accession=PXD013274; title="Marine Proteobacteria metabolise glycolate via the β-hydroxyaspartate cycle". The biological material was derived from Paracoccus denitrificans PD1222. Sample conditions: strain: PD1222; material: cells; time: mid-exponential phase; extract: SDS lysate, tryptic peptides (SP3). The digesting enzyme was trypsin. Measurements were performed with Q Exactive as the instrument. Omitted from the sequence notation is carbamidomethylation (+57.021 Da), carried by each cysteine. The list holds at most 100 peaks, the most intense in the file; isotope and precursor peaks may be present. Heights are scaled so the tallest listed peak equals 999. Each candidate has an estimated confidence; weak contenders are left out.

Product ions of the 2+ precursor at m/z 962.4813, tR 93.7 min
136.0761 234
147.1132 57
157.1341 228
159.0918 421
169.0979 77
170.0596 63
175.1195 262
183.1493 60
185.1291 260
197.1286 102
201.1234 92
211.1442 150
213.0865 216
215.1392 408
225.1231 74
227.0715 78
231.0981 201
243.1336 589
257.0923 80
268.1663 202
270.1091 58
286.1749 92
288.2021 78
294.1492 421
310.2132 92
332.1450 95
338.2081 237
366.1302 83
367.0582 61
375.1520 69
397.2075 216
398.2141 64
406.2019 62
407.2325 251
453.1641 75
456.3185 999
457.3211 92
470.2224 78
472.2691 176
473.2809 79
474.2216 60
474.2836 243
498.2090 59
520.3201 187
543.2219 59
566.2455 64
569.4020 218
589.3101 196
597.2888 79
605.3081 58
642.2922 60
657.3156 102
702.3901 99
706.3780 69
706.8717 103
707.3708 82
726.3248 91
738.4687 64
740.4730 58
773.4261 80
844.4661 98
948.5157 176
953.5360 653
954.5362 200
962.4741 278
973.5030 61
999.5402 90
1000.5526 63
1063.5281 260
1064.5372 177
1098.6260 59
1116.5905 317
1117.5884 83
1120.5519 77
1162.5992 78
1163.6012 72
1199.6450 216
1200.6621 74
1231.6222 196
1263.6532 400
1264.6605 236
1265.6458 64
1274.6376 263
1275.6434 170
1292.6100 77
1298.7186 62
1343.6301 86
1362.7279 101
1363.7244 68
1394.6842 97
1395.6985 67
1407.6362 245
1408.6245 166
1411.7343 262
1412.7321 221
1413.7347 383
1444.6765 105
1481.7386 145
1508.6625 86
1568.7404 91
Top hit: ELLSSYDYPGDDIPIVK
Conf.: 99%
Formula: C88H134N18O30
Theoretical neutral mass: 1922.9513 Da
Explained intensity: 31%
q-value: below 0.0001
Protein match: Elongation factor Tu (tuf1, A1B002)
Residues: 151-167
Measured neutral mass: 1922.948 Da
Stretches of unproven order: E1-L2, P9-D12, P14-V16
Assignments:
  136.0761 imm(Y)
  147.1132 y1
  215.1392 a2
  225.1231 b2-H2O
  243.1336 b2
  270.1091 internal PGD
  310.2132 internal PIV
  338.2081 b3-H2O
  366.1302 internal SYD
  453.1641 internal SSYD
  456.3185 y4
  457.3211 y4 13C
  569.4020 y5
  953.5360 y9
  954.5362 y9 13C
  1116.5905 y10
  1117.5884 y10 13C
  1231.6222 y11
  1394.6842 y12
  1395.6985 y12 13C
  1568.7404 y14
Looks chimeric with: WSGTEVTVDGEELLIM(+15.99)K (2+), giving y2 294.1492, y3 407.2325, y4 520.3201, y9 1063.5281, y10 1162.5992, y11 1263.6532, y12 1362.7279